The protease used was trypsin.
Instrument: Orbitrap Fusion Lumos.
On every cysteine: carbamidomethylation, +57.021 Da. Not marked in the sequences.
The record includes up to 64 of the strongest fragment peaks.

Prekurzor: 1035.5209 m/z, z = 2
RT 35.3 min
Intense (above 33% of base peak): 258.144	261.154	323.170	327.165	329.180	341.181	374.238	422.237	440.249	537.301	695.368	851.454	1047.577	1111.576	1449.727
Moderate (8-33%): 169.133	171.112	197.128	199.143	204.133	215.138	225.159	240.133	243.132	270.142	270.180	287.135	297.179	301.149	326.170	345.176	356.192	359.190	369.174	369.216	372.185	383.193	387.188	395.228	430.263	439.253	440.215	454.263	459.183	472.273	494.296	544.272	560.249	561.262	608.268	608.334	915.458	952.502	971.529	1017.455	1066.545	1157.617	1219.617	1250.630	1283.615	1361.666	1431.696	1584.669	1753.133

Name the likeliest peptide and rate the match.
LGSTVVAQTM[+15.9949]NSGISAYLGGK [near certain]

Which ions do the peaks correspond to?
b2 (171.112), y2 (204.133), b3-H2O (240.133), b3 (258.144), y3 (261.154), internal-VVA (270.180), internal-AQT (301.149), internal-GISA (329.180), b4-H2O (341.181), internal-GSTV (345.176), b4 (359.190), internal-NSGI (372.185), y4 (374.238), b5-H2O (440.249), y5 (537.301), y6 (608.334), y7 (695.368), y10 (952.502), y11 (1066.545), y13-CH4SO (1250.630), y15-CH4SO (1449.727)

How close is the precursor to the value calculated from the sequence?
Calculated m/z 1035.5304 implies an error of -9.2 ppm.

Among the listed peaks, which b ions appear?
b2, b3 and b4.